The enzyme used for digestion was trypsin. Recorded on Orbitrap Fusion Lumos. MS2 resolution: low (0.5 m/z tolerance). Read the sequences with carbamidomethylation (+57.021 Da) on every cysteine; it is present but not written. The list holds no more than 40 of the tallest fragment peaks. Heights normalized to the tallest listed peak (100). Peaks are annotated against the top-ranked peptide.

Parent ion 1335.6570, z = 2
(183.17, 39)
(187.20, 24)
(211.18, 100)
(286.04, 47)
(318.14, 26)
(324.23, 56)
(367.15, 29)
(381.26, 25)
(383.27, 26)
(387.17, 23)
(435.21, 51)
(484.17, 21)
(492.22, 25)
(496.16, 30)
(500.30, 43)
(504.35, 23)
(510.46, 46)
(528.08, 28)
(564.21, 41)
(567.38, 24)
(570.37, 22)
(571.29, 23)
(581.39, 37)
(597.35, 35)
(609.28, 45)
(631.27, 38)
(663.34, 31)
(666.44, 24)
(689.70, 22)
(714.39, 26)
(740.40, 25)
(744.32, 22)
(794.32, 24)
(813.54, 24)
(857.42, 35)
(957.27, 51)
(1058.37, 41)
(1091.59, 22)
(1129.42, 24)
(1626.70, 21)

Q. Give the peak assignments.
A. y5 435.21, y6 +E 564.21, y7 +V 663.34, y8 +M 794.32, y9 +Y 957.27, y10 +T 1058.37, y11 +A 1129.42, y15 1626.70, y16++ +S 857.42, b2 +GE 187.20, b3 +V 286.04, b4 +P 383.27, b5 +L 496.16, b6 +I 609.28, b7 +G 666.44, b8 +F 813.54

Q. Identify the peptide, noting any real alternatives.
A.
#1 GEVPLIGFSGSPWTLATYMVEGGSSK | 99%

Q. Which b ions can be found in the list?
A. b2, b3, b4, b5, b6, b7 and b8.

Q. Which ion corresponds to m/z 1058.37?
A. At m/z 1058.37: y10, corresponding to the last 10 residues (TYMVEGGSSK), charge 1+.

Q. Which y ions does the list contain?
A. y5, y6, y7, y8, y9, y10, y11, y15 and y16.